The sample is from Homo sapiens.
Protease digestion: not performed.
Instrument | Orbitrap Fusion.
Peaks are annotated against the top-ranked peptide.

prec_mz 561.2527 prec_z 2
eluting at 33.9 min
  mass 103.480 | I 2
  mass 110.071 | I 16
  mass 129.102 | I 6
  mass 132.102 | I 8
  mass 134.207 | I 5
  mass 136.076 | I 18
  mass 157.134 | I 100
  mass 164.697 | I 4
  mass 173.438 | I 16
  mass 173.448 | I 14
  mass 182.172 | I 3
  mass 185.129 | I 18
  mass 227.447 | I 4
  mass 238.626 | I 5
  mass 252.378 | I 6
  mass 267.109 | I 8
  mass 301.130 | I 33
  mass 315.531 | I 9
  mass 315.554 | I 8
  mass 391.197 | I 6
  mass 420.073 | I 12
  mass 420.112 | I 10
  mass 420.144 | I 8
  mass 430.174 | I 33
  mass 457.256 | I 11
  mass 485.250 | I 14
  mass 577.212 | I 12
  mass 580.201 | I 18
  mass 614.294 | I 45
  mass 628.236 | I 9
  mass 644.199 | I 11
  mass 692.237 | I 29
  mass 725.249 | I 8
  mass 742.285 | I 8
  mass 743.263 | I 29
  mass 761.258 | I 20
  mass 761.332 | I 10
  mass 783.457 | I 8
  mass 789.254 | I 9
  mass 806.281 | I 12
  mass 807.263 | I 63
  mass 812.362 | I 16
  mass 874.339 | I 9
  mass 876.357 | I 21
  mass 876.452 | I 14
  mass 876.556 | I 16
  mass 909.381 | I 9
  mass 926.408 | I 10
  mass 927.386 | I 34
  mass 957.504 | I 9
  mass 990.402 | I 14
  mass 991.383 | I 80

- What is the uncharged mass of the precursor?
  1120.491 Da [(m/z − 1.00728) × 2].

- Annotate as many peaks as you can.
  110.071 imm. H, 132.102 y1, 136.076 imm. Y, 157.134 a2, 185.129 b2, 430.174 YHE internal, 457.256 a4, 485.250 b4, 577.212 YHEM(+15.99) internal, 614.294 b5, 761.332 b6, 812.362 b7-64, 876.357 b7, 926.408 b8-64, 990.402 b8

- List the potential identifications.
  AIYHEM(+15.99)DNI, probability 99%

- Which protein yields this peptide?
  Carboxypeptidase A4 (CPA4, Q9UI42), residues 128 to 136.